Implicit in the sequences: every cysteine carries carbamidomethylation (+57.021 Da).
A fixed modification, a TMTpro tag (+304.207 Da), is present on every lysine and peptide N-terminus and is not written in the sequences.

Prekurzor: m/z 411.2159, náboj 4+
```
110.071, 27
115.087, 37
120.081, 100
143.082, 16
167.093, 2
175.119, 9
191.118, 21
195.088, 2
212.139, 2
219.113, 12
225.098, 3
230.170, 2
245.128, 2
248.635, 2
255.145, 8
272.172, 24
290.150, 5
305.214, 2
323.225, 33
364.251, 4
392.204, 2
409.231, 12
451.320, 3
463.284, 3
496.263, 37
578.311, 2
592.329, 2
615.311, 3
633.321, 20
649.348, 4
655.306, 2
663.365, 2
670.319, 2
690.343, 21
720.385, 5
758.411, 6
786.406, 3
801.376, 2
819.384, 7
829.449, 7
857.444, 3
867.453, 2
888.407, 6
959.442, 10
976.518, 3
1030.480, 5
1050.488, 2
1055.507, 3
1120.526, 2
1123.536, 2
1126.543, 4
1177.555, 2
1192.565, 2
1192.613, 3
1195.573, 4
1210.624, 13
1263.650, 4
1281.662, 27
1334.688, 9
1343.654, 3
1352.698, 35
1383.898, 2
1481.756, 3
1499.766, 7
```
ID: AAFAASEGHSHPR
Confidence in the match: 0.99
Alternative assignments: none close
Chemical formula: C65[13C]7H109N21[15N]2O21 | Theoretical neutral mass: 1640.8344 Da | Error: +0.1 ppm | Bonds covered: 7 of 12 | Neutral mass: 1640.834 Da | Termini: one end was not made by the enzyme | Order not fixed by the main ion series: A1-S6
Annotated peaks: 175.119 [y1] | 272.172 [y2] | 409.231 [y3] | 496.263 [y4] | 248.635 [y4++] | 633.321 [y5] | 690.343 [y6] | 819.384 [y7] | 255.145 [y2-NH3] | 392.204 [y3-NH3] | 615.311 [y5-H2O] | 801.376 [y7-H2O] | 888.407 [y8-H2O] | 959.442 [y9-H2O] | 1030.480 [y10-H2O] | 1177.555 [y11-H2O] | 115.087 [internal-AA-CO] | 143.082 [internal-AA] | 167.093 [internal-GH-CO] | 191.118 [internal-AF-CO] | 195.088 [internal-GH] | 219.113 [internal-AF] | 225.098 [internal-HS] | 290.150 [internal-AFA] | 110.071 [H immonium] | 120.081 [F immonium] | 305.214 [tag ion]

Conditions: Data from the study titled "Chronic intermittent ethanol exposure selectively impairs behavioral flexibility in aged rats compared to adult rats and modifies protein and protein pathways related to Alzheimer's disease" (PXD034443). The sample derives from Rattus norvegicus. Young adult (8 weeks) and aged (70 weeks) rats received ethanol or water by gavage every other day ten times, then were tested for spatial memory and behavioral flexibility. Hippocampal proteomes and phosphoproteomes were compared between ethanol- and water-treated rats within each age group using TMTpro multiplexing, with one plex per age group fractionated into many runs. Experimental condition: material: hippocampus; time: young adult (8 weeks old at start); tmt mix: ethanol gavage and water gavage rats; fraction: 14. Protein cleavage by trypsin. The instrument in this experiment was Q Exactive HF.